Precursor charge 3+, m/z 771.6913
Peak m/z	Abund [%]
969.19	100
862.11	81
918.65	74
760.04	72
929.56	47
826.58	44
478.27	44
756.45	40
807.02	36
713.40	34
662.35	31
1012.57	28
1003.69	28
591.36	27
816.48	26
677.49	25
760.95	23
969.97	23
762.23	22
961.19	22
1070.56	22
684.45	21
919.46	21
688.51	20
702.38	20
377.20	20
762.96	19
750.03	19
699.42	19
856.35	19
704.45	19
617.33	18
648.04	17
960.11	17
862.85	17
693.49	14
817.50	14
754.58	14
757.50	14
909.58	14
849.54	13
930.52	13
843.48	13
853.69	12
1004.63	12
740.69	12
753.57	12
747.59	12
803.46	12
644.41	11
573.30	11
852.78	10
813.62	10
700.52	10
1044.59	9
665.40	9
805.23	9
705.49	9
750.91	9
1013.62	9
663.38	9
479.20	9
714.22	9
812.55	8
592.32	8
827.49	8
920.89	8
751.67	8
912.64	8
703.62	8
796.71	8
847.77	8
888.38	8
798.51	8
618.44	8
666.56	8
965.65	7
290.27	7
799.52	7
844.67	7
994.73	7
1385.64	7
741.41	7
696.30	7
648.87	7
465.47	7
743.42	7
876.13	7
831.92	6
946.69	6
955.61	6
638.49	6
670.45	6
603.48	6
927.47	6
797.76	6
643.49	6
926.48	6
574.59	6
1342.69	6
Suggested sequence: NLSM[Oxidation]KDDDETEMIIALTSDR
Confidence: 55%
Alternatives: NLSMKDDDETEM[Oxidation]IIALTSDR (confidence 45%)
The peaks do not settle the modification site.
Interpreted peaks under the best match: 969.19: b_17^2+ | 862.11: b_15^2+ | 918.65: b_16^2+ | 826.58: b_14^2+ | 478.27: y_4 | 713.40: b_12^2+ | 662.35: y_6 | 1012.57: b_18^2+ | 1003.69: b_18-H2O^2+ | 591.36: y_5 | 377.20: y_3 | 704.45: b_12-H2O^2+ | 648.04: b_11^2+ | 960.11: b_17-H2O^2+ | 862.85: y_15^2+ | 909.58: b_16-H2O^2+ | 747.59: y_13^2+ | 644.41: y_6-H2O | 573.30: b_5-NH3 or y_5-H2O | 805.23: y_14^2+ | 663.38: y_6 isotope | 479.20: y_4 isotope | 592.32: y_5 isotope | 888.38: y_8 | 290.27: y_2 | 926.48: y_16^2+

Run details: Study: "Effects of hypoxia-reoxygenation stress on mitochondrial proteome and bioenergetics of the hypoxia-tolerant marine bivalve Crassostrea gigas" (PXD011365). The sample derives from Magallana gigas. Recorded for this sample: material: gill mitochondria; extract: phosphoprotein-enriched mitochondrial proteins. Digestion: trypsin. Fragments were measured at unit resolution, so match them within 0.5 m/z.